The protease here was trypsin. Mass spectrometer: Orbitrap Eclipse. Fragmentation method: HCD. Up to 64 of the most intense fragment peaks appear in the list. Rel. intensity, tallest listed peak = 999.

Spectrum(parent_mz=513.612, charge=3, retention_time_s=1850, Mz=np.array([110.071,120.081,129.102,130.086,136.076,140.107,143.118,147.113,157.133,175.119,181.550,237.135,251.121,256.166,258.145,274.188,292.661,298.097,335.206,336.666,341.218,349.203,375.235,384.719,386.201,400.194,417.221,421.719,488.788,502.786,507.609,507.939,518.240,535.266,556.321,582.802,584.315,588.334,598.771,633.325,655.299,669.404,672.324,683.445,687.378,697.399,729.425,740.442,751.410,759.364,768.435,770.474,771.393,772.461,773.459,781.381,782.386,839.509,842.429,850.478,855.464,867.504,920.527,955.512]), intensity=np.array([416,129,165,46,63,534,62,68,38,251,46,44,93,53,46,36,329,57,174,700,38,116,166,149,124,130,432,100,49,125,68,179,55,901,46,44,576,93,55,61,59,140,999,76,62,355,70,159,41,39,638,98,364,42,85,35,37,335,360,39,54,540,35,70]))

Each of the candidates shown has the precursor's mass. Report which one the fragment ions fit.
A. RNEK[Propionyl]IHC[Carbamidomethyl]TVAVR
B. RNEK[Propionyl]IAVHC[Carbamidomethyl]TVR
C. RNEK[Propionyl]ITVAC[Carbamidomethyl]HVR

Option B: RNEK[Propionyl]IAVHC[Carbamidomethyl]TVR.

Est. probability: 90%
Identified fragments: 175.12 y1; 274.19 y2; 375.24 y3; 535.27 y4; 672.32 y5; 336.67 y5++; 771.39 y6; 386.20 y6++; 842.43 y7; 421.72 y7++; 955.51 y8; 400.19 b3; 584.32 b4; 292.66 b4++; 697.40 b5; 349.20 b5++; 768.44 b6; 384.72 b6++; 867.50 b7; 502.79 b8++; 582.80 b9++; 633.33 b10++; 518.24 y4-NH3; 655.30 y5-NH3; 751.41 b6-NH3; 850.48 b7-NH3; 556.32 a4; 669.40 a5; 740.44 a6; 839.51 a7; 507.61 precursor-H2O+++; 507.94 precursor-NH3+++; 237.14 int. VH; 298.10 int. HC[Carbamidomethyl]; 110.07 imm(H)